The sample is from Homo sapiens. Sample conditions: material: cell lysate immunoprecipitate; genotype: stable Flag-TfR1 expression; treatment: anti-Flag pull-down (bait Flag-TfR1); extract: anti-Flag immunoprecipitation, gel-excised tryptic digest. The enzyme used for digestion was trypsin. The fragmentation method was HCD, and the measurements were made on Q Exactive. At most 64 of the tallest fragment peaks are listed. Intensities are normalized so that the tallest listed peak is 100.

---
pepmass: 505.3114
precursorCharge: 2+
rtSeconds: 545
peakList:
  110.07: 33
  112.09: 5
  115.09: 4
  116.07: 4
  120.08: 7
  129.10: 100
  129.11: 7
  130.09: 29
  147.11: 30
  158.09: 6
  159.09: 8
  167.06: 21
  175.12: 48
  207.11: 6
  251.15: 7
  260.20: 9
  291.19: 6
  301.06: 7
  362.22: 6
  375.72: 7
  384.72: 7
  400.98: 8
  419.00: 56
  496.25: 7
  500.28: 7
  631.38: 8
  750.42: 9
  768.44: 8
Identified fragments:
110.07 → Imm-H
129.10 → y1-H2O
130.09 → y1-NH3
147.11 → y1
260.20 → y2
362.22 → b3-NH3
375.72 → b7 2+
384.72 → y7 2+
631.38 → y6
750.42 → b7
768.44 → y7
Sequence: KLHSQGVLK
Probability: 98%
Mods: none
Molecular formula: C45H80N14O12
Monoisotopic mass: 1008.6080 Da
Precursor error: +0.2 ppm
Bonds covered: 4 of 8
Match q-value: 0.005
Organism: Homo sapiens
Neutral mass: 1008.608 Da
Residues the ladder does not order: K1-L2, S4-V7